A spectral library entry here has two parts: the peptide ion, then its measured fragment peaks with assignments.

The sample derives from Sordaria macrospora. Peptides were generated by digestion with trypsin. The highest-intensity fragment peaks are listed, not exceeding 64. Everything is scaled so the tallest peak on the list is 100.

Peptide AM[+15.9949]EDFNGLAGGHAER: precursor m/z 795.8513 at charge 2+
110.072	2	Imm-H
111.844	2	?
120.080	3	Imm-F
126.457	2	?
127.087	3	?
129.102	9	?
136.075	2	?
138.055	48	?
155.081	11	b_2-CH4SO
173.128	2	?
173.690	2	?
175.118	20	y_1
185.054	2	?
195.261	1	?
196.354	5	?
202.053	23	?
211.023	1	?
219.079	34	b_2
244.165	3	?
245.074	2	ED internal
255.415	2	?
277.085	8	M[+15.9949]E internal
284.123	5	b_3-CH4SO
288.711	2	?
301.843	2	?
304.160	8	y_2
348.121	11	b_3
357.659	2	?
375.200	16	y_3
392.110	9	M[+15.9949]ED internal
399.150	7	b_4-CH4SO
434.164	2	DFNG internal
445.319	2	?
463.149	17	b_4
512.254	13	y_4
569.275	17	y_5
582.217	7	a_5
610.212	4	b_5
626.299	75	y_6
660.266	3	?
678.292	3	y_13-NH3++
686.809	3	y_13++
697.336	100	y_7
697.459	3	?
746.331	3	?
760.325	3	y_14++
763.849	25	p-CH4SO++
764.232	3	?
764.375	3	?
810.420	23	y_8
867.441	78	y_9
876.361	3	b_8-H2O
947.415	3	?
964.460	10	y_10-NH3
981.483	74	y_10
1111.518	5	y_11-NH3
1128.554	45	y_11
1129.543	3	?
1226.559	4	y_12-NH3
1243.589	39	y_12
1354.597	9	y_13-H2O
1372.625	50	y_13
1508.679	15	?
Estimated confidence: 99%

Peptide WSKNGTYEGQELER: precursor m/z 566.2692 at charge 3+
126.479	2	?
129.103	13	?
132.081	13	?
136.076	43	Imm-Y
158.093	1	y_1-NH3
159.092	46	Imm-W
169.061	6	?
175.119	24	y_1
186.087	6	GQ internal
197.055	3	?
200.585	1	?
216.134	4	SK internal
226.118	2	?
237.123	2	TY-CO internal
255.107	2	?
257.092	3	?
259.122	10	?
265.118	7	TY internal
269.124	2	?
274.117	2	b_2
287.137	1	y_2-NH3
293.113	3	YE internal
297.118	5	EGQ-H2O internal
301.792	2	?
304.161	13	y_2
315.127	1	EGQ internal
320.149	2	?
328.670	3	y_5-H2O++
339.112	23	?
340.201	1	?
385.184	4	b_3-NH3
387.683	2	?
396.688	2	?
409.137	2	?
417.245	26	y_3
499.220	2	?
528.275	7	y_4-H2O
530.634	1	?
546.288	41	y_4
556.248	3	b_5-NH3
623.310	2	?
639.291	8	y_11-H2O++
656.317	6	b_6-H2O
657.310	15	?
674.340	22	y_5
696.328	2	?
713.347	1	y_6-H2O
714.346	11	y_6-NH3
731.368	100	y_6
747.347	2	y_13-NH3++
755.856	6	y_13++
780.347	3	?
802.346	4	?
820.355	3	b_7-NH3
825.368	2	?
837.375	4	b_7
842.397	14	y_7-H2O
843.380	7	y_7-NH3
860.409	53	y_7
987.446	2	?
1006.432	3	b_9-NH3
1023.476	15	y_8
1181.535	6	y_10
1295.590	11	y_11
Estimated confidence: 99%